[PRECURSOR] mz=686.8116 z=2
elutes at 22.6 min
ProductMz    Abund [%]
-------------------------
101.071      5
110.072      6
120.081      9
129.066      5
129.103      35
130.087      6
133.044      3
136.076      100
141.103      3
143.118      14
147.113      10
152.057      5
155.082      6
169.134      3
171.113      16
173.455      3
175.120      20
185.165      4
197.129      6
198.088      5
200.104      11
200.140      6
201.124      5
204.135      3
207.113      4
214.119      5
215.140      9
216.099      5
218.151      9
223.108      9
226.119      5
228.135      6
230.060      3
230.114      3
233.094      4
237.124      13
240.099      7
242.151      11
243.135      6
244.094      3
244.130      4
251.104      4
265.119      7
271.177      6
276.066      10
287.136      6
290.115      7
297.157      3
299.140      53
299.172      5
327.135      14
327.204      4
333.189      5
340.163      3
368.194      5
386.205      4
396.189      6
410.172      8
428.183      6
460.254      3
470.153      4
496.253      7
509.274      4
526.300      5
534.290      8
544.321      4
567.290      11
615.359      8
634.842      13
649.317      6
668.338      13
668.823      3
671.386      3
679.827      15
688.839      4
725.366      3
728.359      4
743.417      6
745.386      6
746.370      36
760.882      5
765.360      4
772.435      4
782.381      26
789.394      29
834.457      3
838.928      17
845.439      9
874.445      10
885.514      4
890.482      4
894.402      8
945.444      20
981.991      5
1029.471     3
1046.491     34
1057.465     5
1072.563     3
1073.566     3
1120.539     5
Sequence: YYTYNTAYASR (very strong, 99%)
Theoretical neutral mass: 1371.6095 Da
Mass error: -0.6 ppm
Share of listed intensity explained: 36%
Cleavages seen: 8 of 10
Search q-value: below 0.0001
Neutral mass: 1371.609 Da
Stretches of unproven order: A9-S10
Identified fragments: 175.120 y1 +R, 333.189 y3 +AS, 496.253 y4 +Y, 567.290 y5 +A, 668.338 y6 +T, 782.381 y7 +N, 945.444 y8 +Y, 1046.491 y9 +T, 327.135 b2 +YY, 428.183 b3 +T, 765.360 y7-NH3, 1029.471 y9-NH3, 410.172 b3-H2O, 299.140 a2, 287.136 internal-NTA, 136.076 imm(Y)

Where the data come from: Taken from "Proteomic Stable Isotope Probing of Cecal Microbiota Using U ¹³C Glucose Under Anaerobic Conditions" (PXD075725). Recorded for this sample: organism: mouse cecal microbiota; treatment: 100% U-13C glucose labelling; medium: deoxygenated M9 medium with 0.3 g/L sodium thioglycolate; setting: anaerobic incubation. The proteins were cleaved with trypsin. Instrument: Orbitrap Fusion Lumos (fragmentation by HCD).